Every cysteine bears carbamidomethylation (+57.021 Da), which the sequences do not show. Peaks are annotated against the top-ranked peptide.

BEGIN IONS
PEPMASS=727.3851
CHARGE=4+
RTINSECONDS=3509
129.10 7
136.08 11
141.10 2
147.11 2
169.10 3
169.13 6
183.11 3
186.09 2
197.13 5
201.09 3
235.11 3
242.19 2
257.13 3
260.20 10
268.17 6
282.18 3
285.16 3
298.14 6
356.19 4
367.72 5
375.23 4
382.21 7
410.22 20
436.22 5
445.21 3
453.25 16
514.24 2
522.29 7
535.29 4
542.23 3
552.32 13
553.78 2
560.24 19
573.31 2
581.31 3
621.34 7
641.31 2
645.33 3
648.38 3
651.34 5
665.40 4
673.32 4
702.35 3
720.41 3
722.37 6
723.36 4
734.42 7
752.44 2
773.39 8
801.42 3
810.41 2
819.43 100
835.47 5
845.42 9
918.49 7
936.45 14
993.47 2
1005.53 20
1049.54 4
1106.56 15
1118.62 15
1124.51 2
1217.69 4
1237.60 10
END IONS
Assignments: 147.11 y1, 260.20 y2, 375.23 y3, 522.29 y4, 651.34 y5, 722.37 y6, 819.43 y7, 410.22 y7 2+, 918.49 y8, 1005.53 y9, 1118.62 y10, 1217.69 y11, 835.47 y16 2+, 242.19 b2, 573.31 b5, 702.35 b6, 773.39 b7, 936.45 b8, 1049.54 b9, 1106.56 b10, 553.78 b10 2+, 1237.60 b11, 845.42 b16 2+, 129.10 y1-H2O, 801.42 y7-H2O, 141.10 internal PA-CO, 169.10 internal PA, 169.13 internal PV-CO, 186.09 internal AN, 197.13 internal PV, 201.09 internal AE, 235.11 internal AY, 257.13 internal ANA, 268.17 internal PVA, 285.16 internal VAN, 298.14 internal PAE, 356.19 internal VANA, 382.21 internal PVAN, 445.21 internal PAEF, 453.25 internal PVANA, 552.32 internal PVANAV, 560.24 internal PAEFD, 673.32 internal PAEFDL, 136.08 Y immonium
Rank 1: LKEMAEAYLGMPVANAVISVPAEFDLK (prob. 99%)
Calculated mass: 2905.4969 Da
Precursor mass error: +4.9 ppm
Backbone bonds with an ion: 19 of 26
Protein match: Heat shock 70 kDa protein 13 (HSPA13, P48723)
Species: Homo sapiens
Measured neutral mass: 2905.511 Da

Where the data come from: Sampled organism(s): Homo sapiens. The protease used was trypsin. The peptide ions were fragmented by HCD.